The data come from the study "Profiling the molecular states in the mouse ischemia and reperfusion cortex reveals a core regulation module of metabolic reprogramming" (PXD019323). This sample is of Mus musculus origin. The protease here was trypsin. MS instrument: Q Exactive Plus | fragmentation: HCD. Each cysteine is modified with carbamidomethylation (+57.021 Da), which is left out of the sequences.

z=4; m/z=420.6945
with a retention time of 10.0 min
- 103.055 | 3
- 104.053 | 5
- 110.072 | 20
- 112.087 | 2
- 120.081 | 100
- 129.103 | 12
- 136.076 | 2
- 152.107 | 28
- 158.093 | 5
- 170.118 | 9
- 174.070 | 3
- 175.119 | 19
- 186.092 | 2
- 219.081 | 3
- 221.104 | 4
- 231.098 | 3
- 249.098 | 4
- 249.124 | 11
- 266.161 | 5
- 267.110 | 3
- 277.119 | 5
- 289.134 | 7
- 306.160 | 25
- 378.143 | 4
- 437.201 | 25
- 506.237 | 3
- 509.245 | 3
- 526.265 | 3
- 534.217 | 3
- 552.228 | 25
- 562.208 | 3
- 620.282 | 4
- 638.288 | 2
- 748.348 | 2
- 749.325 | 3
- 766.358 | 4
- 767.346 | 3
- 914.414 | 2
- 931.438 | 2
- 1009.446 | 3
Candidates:
* FEEHKNEK(+86.04)DMMR (prob. 90%)
Modifications: hydroxyisobutyrylation on K8
Molecular formula: C70H110N20O24S2
Theoretical neutral mass: 1678.7443 Da
Precursor error: +2.7 ppm
Matched intensity: 74%
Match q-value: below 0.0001
Species: Mus musculus
Order not fixed by the main ion series: F1-E2, E3-K5, N6-E7
Peak assignments:
104.053,imm M
110.072,imm H
112.087,imm R-NH3
120.081,imm F
158.093,y1-NH3
175.119,y1
249.098,EH-H2O internal
249.124,a2
266.161,HK internal
267.110,EH internal
277.119,b2
289.134,y2-NH3
306.160,y2
437.201,y3
509.245,EHKN internal
534.217,y4-H2O
552.228,y4
748.348,y5-H2O
766.358,y5
767.346,b6-H2O
1009.446,y7